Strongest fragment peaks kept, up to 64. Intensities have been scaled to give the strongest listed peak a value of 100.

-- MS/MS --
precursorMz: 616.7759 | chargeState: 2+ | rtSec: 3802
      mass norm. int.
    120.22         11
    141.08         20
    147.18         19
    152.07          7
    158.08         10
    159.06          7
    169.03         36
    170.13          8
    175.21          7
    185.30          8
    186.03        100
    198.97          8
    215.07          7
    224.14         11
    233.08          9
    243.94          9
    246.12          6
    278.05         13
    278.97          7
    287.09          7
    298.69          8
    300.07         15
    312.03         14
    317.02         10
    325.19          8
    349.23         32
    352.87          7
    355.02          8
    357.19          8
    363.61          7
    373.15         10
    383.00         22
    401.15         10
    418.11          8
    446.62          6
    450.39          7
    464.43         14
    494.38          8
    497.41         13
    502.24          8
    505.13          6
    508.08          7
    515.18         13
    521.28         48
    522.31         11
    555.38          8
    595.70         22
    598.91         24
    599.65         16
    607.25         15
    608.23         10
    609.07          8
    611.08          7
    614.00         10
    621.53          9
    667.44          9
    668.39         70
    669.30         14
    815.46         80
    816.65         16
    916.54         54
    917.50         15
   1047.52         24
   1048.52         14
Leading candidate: ANMTFFGDAMK
Match confidence: almost certain
Not ruled out: n/a
Calculated mass: 1231.5366 Da | Error: +0.6 ppm | Intensity explained: 56% | Protein's organism: Methylorubrum extorquens | Observed mass: 1231.537 Da | Residues whose order the peaks leave open: A1-N2, G7-D8, A9-M10
Fragment assignments:
- 147.18: y1
- 349.23: y3
- 521.28: y5
- 668.39: y6
- 815.46: y7
- 916.54: y8
- 1047.52: y9
- 186.03: b2
- 418.11: b4
- 169.03: b2-NH3
- 300.07: b3-NH3
- 401.15: b4-NH3
- 158.08: a2
- 120.22: immonium F
- 522.31: y5 isotope
- 669.30: y6 isotope
- 816.65: y7 isotope
- 917.50: y8 isotope
- 1048.52: y9 isotope

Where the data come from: The sample was taken from Methylorubrum extorquens PA1. The protease here was trypsin. Acquisition details: instrument Orbitrap Fusion, fragmentation HCD. The fragment scans are low resolution (about ±0.5 m/z).